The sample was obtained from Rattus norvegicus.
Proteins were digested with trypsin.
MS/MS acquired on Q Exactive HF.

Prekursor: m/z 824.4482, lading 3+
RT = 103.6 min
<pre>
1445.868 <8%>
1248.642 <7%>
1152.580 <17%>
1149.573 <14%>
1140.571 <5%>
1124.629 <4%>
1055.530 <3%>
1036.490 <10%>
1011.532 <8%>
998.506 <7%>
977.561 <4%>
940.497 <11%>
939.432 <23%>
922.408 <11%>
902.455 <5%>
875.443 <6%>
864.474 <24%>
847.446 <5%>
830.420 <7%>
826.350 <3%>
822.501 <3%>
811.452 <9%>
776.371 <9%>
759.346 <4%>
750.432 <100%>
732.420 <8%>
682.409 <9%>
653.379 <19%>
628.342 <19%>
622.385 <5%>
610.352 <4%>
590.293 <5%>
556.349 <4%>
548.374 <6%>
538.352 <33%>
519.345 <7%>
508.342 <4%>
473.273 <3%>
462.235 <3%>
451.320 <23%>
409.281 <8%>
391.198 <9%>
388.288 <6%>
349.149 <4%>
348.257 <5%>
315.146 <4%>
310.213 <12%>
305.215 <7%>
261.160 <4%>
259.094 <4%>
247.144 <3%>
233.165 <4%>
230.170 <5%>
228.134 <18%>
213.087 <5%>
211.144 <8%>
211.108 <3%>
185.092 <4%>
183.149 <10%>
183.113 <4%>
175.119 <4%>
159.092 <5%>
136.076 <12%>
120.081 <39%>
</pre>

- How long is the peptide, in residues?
  The peptide is 18 residues long.

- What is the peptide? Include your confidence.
  LNYAQWYPIVVFLNPDSK(tmtpro) 0.99

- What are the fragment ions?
  120.081 = imm F, 136.076 = imm Y, 159.092 = imm W, 183.149 = internal PI-CO, 185.092 = internal PD-CO, 211.108 = b2-NH3, 211.144 = internal PI, 213.087 = internal PD, 228.134 = b2, 233.165 = internal FL-CO, 247.144 = internal VF, 261.160 = internal FL, 305.215 = cleaved tag, 310.213 = internal PIV, 315.146 = internal QW, 349.149 = internal NYA, 391.198 = b3, 409.281 = internal PIVV, 451.320 = y1, 462.235 = b4, 473.273 = internal YPIV, 538.352 = y2, 556.349 = internal PIVVF, 590.293 = b5, 653.379 = y3, 732.420 = y4-H2O, 750.432 = y4, 759.346 = b6-NH3, 776.371 = b6, 847.446 = y5-NH3, 864.474 = y5, 922.408 = b7-NH3, 939.432 = b7, 977.561 = y6, 1036.490 = b8, 1124.629 = y7, 1149.573 = b9, 1248.642 = b10

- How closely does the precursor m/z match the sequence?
  m/z (calc) = 824.4480; error = +0.3 ppm.